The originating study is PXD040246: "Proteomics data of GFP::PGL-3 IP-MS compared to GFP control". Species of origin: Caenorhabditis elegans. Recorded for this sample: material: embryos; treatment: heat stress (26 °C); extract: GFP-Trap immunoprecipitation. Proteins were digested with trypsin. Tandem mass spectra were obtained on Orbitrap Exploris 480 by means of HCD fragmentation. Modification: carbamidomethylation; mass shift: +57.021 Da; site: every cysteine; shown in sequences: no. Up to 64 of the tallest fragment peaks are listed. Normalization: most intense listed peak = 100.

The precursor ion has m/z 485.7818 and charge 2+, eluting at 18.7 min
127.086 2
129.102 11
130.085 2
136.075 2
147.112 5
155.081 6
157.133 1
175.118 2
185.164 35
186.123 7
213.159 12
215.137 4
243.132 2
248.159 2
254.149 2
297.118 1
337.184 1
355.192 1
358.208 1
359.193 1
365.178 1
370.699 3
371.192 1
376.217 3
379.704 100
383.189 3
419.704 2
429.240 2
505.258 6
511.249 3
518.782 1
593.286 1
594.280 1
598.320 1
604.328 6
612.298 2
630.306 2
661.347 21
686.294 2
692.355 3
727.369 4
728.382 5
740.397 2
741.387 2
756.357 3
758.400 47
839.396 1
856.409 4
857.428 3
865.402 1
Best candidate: IVPGVEQTK
Confidence in the match: 99%
Mods: none | Molecular formula: C43H75N11O14 | Mass error: -0.5 ppm | Share of listed intensity explained: 83% | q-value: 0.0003 | Organism: Caenorhabditis elegans | Precursor neutral mass: 969.549 Da | Order not fixed by the main ion series: none
Assignments:
int. PG-CO: 127.086
y1-H2O: 129.102
y1-NH3: 130.085
y1: 147.112
int. PG: 155.081
a2: 185.164
b2: 213.159
y2: 248.159
int. VPG: 254.149
y3-H2O: 358.208
y3-NH3: 359.193
y7-H2O++: 370.699
y7-NH3++: 371.192
y3: 376.217
y7++: 379.704
int. PGVE: 383.189
y8++: 429.240
y4: 505.258
int. PGVEQ: 511.249
y5: 604.328
int. PGVEQT: 612.298
y6: 661.347
y7-H2O: 740.397
y7: 758.400